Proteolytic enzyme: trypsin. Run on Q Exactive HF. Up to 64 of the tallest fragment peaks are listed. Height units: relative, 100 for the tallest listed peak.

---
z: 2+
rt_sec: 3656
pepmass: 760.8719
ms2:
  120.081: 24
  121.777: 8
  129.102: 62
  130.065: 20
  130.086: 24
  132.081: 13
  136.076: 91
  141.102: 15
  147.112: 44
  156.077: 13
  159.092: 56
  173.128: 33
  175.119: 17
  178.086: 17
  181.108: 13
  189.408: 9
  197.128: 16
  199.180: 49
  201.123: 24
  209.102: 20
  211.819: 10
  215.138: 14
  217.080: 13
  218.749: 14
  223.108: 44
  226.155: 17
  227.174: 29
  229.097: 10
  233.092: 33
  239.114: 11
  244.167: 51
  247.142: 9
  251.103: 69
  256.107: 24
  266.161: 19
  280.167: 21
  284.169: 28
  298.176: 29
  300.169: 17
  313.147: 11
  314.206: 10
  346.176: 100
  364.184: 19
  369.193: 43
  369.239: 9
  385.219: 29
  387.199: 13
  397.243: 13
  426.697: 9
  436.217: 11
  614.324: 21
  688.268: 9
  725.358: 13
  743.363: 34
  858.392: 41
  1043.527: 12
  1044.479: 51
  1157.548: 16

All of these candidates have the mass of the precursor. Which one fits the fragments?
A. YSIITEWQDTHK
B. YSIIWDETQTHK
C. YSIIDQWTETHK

Option B. A count of matched b and y ions gives 7 for A, 10 for B and 7 for C.

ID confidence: 0.99
Annotation: 129.102: y1-18, 130.086: y1-17, 136.076: imm Y, 147.112: y1, 159.092: imm W, 173.128: int SI-28, 199.180: int II-28, 201.123: int SI, 223.108: a2, 227.174: int II, 233.092: b2-18, 239.114: int TH, 251.103: b2, 266.161: y2-18, 284.169: y2, 300.169: int IW, 314.206: int SII, 346.176: b3-18, 364.184: b3, 385.219: y3, 614.324: y5, 725.358: y6-18, 743.363: y6, 858.392: y7, 1044.479: y8, 1157.548: y9